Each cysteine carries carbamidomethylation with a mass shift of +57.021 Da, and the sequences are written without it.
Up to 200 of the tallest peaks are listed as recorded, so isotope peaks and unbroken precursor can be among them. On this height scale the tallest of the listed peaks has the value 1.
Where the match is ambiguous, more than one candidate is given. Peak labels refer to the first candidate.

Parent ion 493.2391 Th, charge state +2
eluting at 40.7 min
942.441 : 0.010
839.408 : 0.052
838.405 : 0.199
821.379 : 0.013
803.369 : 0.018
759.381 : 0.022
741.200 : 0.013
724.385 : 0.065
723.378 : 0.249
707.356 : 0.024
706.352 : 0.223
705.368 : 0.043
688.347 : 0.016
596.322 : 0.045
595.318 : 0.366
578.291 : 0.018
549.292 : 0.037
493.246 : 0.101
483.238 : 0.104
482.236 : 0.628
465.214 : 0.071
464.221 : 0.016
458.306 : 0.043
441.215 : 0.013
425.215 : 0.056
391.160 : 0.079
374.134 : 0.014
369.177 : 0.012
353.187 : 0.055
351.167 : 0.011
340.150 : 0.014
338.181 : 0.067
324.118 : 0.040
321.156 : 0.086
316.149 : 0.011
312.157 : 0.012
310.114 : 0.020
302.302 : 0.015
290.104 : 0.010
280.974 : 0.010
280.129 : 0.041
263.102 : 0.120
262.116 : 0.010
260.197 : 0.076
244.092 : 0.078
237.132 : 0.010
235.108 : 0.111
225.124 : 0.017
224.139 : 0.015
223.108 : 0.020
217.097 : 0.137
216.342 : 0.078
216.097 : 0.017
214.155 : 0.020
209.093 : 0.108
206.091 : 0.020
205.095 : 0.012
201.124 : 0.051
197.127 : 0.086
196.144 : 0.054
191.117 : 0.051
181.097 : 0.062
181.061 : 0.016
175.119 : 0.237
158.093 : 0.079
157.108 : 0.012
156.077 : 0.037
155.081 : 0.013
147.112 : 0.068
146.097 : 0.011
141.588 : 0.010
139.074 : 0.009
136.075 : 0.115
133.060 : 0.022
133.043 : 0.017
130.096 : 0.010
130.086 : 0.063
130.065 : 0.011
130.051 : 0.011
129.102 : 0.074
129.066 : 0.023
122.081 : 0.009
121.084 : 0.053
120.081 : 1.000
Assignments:
175.119 → y1 +R
338.181 → y2 +Y
425.215 → y3 +S
482.236 → y4 +G
595.318 → y5 +L
723.378 → y6 +Q
838.405 → y7 +D
263.102 → b2 +FD
391.160 → b3 +Q
157.108 → y1-H2O
158.093 → y1-NH3
321.156 → y2-NH3
464.221 → y4-H2O
465.214 → y4-NH3
578.291 → y5-NH3
705.368 → y6-H2O
706.352 → y6-NH3
353.187 → y6-H2O++
821.379 → y7-NH3
374.134 → b3-NH3
235.108 → a2
216.097 → DQ-CO internal
244.092 → DQ internal
120.081 → imm(F)
136.075 → imm(Y)
121.084 → imm(F) isotope
483.238 → y4 isotope
596.322 → y5 isotope
707.356 → y6-NH3 isotope
724.385 → y6 isotope
839.408 → y7 isotope
Candidate peptides: {"FDQLGSYR": 0.99}
Formula: C44H64N12O14
Theoretical neutral mass: 984.4665 Da
Share of listed intensity explained: 72%
Bond coverage: 7 of 7
Residues the ladder does not order: none

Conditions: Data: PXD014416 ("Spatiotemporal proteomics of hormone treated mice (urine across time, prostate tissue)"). The sample originates from Mus musculus. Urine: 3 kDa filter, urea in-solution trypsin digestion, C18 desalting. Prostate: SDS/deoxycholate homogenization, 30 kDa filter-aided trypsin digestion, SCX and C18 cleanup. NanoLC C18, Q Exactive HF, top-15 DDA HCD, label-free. The digesting enzyme was trypsin. Which fragmentation method? HCD.